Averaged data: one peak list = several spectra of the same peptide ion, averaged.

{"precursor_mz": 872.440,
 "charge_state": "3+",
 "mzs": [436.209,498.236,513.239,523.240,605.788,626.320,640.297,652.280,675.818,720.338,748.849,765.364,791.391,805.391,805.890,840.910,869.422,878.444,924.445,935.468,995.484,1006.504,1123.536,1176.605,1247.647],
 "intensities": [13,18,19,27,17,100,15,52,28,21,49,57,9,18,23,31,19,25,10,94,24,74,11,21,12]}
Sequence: HDLFLPSNAQSSAAGIAGLIESSSSR
ID confidence: 0.99
Formula: C111H179N33O40 | Theoretical neutral mass: 2614.2987 Da | Share of listed intensity explained: 96% | Order taken from the database: H1-F4, P6-N8, S12-A13, S23-R26
Peak annotations: 626.320 b5, 935.468 y9, 1006.504 y10, 765.364 y7, 652.280 y6, 748.849 b15^2+, 840.910 b17^2+, 675.818 b13-18^2+, 523.240 y5, 878.444 y8, 995.484 b9, 805.890 b16^2+ M+1, 720.338 b14^2+, 1176.605 y12, 869.422 b18^2+, 513.239 b4, 805.391 b16^2+, 605.788 b11^2+, 640.297 b12-18^2+, 436.209 y4, 1247.647 y13, 1123.536 b10, 924.445 b8

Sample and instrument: The sample analysed here came from Zea mays. MS/MS fragmentation: CID.